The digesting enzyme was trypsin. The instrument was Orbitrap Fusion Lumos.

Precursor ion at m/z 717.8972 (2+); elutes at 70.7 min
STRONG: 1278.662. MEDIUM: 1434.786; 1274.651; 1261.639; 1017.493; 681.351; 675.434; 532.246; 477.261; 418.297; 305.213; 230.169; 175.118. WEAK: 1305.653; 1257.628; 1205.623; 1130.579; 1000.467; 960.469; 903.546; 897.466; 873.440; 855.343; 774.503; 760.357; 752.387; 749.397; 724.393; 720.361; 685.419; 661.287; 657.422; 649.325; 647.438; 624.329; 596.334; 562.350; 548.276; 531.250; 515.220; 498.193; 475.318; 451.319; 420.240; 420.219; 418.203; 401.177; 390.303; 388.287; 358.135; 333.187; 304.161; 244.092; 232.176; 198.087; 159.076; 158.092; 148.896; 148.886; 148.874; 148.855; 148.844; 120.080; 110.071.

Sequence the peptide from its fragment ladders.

Charge 2+ and m/z 717.8972 put the neutral mass of the precursor at 1433.780 Da.

The y-ion series, read from the C-terminus, with a start of 19.018 (water plus a proton):
y1 175.118: +156.100 = R
y2 304.161: +129.043 = E
y3 418.203: +114.042 = N
y4 532.246: +114.043 = N
y5 661.287: +129.041 = E
y6 760.357: +99.070 = V
y7 873.440: +113.083 = L/I
y8 960.469: +87.029 = S
y9 1017.493: +57.024 = G
Step from the last y ion to MH+: 417.29 = L/I with the terminal +304.21

The b ladder begins at 1.007 (a proton) and is read from the N-terminus:
b1 418.297: +417.290 = L/I with the terminal +304.21
b2 475.318: +57.021 = G
b3 562.350: +87.032 = S
b4 675.434: +113.084 = L/I
b5 774.503: +99.069 = V
b6 903.546: +129.043 = E

The peptide assignment is [TMTpro]-LGSLVENNER, for which the calculated mass is 1433.780 Da. Note that the steps do not separate L from I.

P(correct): 0.99
Peak annotations: 1434.786 precursor | 175.118 y1 | 532.246 y4 | 1017.493 y9 | 418.297 b1 | 305.213 intact tag | 675.434 b4 | 390.303 a1 | 562.350 b3 | 401.177 y3-NH3 | 774.503 b5 | 515.220 y4-NH3 | 158.092 y1-NH3 | 760.357 y6 | 418.203 y3 | 903.546 b6 | 661.287 y5 | 647.438 a4 | 304.161 y2 | 657.422 b4-H2O | 358.135 internal ENN | 475.318 b2 | 960.469 y8 | 1000.467 y9-NH3 | 873.440 y7